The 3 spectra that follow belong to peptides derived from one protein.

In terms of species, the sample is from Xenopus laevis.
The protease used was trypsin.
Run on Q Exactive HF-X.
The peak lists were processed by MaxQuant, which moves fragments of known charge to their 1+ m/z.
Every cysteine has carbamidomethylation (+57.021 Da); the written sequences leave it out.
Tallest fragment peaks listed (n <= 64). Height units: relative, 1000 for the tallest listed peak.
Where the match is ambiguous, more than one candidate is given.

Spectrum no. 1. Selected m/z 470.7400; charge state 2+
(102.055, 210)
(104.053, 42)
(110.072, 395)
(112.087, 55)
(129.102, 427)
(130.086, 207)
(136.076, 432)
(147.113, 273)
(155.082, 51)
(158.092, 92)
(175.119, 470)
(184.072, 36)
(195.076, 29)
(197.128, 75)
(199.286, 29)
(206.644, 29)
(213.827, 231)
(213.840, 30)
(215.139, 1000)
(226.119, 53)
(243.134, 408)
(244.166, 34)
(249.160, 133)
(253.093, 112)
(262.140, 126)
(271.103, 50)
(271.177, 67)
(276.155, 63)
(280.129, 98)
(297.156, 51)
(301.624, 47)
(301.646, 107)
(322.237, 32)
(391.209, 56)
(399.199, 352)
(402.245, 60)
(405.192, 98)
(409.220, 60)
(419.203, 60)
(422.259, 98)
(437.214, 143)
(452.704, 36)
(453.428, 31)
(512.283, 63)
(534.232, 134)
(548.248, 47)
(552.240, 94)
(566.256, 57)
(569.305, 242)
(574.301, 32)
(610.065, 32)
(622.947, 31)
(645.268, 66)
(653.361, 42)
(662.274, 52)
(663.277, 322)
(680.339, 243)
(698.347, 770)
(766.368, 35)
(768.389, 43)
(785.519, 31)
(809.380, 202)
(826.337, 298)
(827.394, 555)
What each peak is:
147.11	y1
262.14	y2
399.20	y3
512.28	y4
569.31	y5
698.35	y6
827.39	y7
243.13	b2
129.10	y1-H2O
130.09	y1-NH3
680.34	y6-H2O
809.38	y7-H2O
405.19	y7-H2O^2+
215.14	a2
253.09	internal HD
437.21	internal EGLH
102.06	immonium E
110.07	immonium H
Peptide candidates: {"LEEGLHDK": "99%"}

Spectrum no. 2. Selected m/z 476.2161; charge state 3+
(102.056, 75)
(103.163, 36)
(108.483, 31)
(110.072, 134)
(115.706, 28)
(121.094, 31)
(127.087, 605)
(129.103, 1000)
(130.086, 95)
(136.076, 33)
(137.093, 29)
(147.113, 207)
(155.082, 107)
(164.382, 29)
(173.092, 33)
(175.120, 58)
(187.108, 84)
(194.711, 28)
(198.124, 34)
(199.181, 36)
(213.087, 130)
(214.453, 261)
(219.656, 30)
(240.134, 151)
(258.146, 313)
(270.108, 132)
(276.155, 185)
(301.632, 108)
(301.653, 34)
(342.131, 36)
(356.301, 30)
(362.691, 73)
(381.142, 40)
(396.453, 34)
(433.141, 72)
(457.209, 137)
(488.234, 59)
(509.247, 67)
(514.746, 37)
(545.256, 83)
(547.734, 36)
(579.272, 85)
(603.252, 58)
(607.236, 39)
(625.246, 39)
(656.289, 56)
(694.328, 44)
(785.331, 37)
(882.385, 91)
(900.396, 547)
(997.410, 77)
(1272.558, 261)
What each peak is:
147.11	y1
276.16	y2
488.23	y4
545.26	y5
900.40	y8
514.75	y9^2+
579.27	y10^2+
1272.56	y11
457.21	y12^3+
155.08	b2
270.11	b3
882.39	b8
129.10	y1-H2O
130.09	y1-NH3
258.15	y2-H2O
656.29	y6-H2O
785.33	y7-H2O
381.14	b4-H2O
127.09	a2
213.09	internal PD
342.13	internal PDE
625.25	internal PEEGPD
102.06	immonium E
Peptide candidates: {"GPDEKPEEGPDEK": "99%"}

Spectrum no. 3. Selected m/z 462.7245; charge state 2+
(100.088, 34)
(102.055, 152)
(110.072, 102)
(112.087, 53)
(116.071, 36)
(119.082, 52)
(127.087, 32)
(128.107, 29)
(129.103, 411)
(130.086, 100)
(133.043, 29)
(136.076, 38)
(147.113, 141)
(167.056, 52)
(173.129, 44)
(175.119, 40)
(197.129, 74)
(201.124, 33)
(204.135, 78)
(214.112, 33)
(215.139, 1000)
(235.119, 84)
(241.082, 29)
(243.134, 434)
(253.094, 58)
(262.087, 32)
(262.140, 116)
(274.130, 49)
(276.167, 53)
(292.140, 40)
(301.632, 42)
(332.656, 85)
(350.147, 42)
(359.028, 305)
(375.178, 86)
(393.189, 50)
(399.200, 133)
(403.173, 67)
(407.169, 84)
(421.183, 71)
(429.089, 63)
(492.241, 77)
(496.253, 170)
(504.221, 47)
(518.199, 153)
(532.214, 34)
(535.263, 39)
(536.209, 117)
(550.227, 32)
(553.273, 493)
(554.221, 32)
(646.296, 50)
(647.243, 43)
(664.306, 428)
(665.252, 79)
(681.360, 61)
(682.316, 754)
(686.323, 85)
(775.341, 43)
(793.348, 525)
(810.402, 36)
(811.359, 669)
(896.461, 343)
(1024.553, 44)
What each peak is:
147.11	y1
262.14	y2
399.20	y3
496.25	y4
553.27	y5
682.32	y6
811.36	y7
243.13	b2
129.10	y1-H2O
130.09	y1-NH3
535.26	y5-H2O
664.31	y6-H2O
332.66	y6-H2O^2+
793.35	y7-H2O
215.14	a2
235.12	internal PH
253.09	internal HD
292.14	internal GPH
350.15	internal PHD
407.17	internal GPHD
421.18	internal EGPH
102.06	immonium E
110.07	immonium H
Peptide candidates: {"LEEGPHDK": "99%"}

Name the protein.
MGC86518 protein (serpinf2.S, Q66IN0).

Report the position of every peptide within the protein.
GPDEKPEEGPDEK (104-116), LEEGPHDK (229-236), LEEGLHDK (245-252).

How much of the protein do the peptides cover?
In residues: 29 of 705, or 4%.